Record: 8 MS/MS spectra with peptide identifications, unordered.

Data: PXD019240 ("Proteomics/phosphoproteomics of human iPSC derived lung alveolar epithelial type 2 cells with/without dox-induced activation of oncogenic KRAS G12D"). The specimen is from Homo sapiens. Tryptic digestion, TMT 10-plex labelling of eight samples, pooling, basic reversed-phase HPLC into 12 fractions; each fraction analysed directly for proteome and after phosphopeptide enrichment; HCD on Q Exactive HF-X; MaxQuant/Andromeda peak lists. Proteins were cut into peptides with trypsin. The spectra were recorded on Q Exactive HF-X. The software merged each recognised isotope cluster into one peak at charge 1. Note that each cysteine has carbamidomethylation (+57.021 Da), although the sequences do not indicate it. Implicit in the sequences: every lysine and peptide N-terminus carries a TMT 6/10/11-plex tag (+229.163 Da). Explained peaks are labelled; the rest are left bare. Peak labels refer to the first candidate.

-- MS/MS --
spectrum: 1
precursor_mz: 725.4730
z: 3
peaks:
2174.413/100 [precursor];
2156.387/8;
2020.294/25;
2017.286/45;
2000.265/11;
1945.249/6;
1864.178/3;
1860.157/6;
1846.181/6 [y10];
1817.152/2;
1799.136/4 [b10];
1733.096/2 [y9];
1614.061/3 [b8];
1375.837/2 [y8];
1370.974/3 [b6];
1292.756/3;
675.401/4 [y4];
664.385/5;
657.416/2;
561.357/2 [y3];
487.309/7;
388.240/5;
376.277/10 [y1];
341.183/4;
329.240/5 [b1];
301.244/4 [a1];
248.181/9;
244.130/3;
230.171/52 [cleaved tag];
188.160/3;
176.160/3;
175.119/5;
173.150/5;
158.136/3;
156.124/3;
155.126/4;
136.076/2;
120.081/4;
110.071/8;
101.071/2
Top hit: VLKTLKENANK
Confidence in the match: probable, 90%
Intensity explained: 51%

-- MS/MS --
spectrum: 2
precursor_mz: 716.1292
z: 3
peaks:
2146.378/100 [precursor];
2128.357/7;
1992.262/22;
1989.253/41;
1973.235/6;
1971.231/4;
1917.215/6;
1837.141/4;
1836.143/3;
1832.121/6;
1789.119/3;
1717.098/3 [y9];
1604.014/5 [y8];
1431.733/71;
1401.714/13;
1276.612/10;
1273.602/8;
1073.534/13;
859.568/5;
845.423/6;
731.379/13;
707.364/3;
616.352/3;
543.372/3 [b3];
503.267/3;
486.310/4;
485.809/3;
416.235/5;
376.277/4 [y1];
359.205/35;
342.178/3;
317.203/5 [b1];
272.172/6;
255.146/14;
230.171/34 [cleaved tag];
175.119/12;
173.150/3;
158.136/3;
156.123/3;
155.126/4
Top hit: SLLGVKENNKK
Confidence in the match: probable, 90%
Intensity explained: 31%

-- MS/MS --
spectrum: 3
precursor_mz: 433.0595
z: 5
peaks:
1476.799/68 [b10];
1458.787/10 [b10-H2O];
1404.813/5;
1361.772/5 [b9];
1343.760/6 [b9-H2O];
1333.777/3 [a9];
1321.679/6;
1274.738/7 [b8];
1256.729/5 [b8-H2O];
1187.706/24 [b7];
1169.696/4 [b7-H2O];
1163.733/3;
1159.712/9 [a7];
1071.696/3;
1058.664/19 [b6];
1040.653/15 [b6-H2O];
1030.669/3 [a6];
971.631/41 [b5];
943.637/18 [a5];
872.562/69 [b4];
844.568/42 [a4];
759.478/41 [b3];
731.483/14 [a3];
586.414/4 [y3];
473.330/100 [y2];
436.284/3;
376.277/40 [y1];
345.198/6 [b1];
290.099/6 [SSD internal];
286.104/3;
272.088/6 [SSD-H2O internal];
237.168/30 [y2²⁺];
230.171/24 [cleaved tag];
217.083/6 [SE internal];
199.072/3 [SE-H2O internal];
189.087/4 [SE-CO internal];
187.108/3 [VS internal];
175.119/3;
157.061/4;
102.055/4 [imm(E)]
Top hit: DGKLVSESSDVLPK
Confidence in the match: confident, 99%
Intensity explained: 96%

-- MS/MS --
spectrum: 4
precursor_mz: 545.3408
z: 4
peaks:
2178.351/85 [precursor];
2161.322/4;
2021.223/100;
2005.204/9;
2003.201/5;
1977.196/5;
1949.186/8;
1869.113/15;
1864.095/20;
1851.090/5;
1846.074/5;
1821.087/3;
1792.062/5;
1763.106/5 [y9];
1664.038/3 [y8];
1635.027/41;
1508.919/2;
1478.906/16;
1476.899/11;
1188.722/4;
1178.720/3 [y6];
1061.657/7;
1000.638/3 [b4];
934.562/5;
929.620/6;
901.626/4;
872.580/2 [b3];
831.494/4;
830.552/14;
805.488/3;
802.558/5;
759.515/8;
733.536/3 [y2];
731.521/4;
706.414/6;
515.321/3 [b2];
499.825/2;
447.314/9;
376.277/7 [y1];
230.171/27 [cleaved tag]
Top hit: WVKQTNTEKK
Confidence in the match: probable, 90%
Intensity explained: 30%

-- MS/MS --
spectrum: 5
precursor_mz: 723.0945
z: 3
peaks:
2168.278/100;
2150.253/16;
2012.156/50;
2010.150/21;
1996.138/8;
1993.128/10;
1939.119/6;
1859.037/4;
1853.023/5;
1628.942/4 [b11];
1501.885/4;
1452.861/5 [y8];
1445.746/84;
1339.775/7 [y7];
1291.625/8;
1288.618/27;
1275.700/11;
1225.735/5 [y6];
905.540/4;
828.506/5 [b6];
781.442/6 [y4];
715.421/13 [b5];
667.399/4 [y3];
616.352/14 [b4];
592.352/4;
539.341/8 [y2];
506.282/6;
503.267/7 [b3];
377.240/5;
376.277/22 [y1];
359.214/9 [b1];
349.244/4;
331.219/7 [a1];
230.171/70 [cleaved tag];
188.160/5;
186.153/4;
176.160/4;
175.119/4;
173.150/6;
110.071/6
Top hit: EGSLVINSKNQYK
Confidence in the match: confident, 99%
Intensity explained: 31%

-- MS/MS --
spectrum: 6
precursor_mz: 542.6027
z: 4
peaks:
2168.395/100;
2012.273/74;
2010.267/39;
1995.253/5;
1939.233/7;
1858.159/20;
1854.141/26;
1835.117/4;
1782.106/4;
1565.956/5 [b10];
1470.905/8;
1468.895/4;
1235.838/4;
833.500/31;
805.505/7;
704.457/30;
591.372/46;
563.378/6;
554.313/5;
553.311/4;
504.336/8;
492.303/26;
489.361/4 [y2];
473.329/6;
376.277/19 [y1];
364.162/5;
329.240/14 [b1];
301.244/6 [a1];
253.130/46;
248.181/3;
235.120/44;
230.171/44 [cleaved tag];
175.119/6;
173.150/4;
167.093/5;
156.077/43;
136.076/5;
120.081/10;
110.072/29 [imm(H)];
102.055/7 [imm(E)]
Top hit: VKASVEHISRILK
Confidence in the match: probable, 90%
Intensity explained: 17%

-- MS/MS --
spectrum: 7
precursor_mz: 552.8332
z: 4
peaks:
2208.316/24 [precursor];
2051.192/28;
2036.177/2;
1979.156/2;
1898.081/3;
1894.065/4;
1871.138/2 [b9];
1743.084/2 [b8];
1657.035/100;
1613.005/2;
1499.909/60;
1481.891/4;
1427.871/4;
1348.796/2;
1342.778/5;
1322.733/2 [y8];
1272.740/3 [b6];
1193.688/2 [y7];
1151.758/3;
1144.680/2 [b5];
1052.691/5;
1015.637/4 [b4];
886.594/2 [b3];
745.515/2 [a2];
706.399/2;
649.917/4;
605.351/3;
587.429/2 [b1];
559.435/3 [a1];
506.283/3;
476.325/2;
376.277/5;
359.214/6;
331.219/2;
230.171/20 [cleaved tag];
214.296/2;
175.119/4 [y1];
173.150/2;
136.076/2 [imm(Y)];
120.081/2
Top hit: KWLEEQLKQYR
Confidence in the match: probable, 90%
Intensity explained: 23%

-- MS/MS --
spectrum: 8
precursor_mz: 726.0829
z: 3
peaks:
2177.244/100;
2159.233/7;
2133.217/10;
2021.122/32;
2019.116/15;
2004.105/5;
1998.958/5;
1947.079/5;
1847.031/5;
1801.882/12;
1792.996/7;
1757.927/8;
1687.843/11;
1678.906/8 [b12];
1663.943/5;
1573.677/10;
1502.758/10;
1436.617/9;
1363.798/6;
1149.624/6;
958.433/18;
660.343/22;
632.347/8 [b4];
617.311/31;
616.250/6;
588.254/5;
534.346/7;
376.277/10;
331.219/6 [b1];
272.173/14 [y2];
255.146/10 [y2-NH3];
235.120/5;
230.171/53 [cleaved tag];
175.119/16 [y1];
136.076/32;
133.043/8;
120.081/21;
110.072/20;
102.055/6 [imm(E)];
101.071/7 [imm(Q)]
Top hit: TTAESQTTGKQSLIPR
Confidence in the match: probable, 90%
Intensity explained: 22%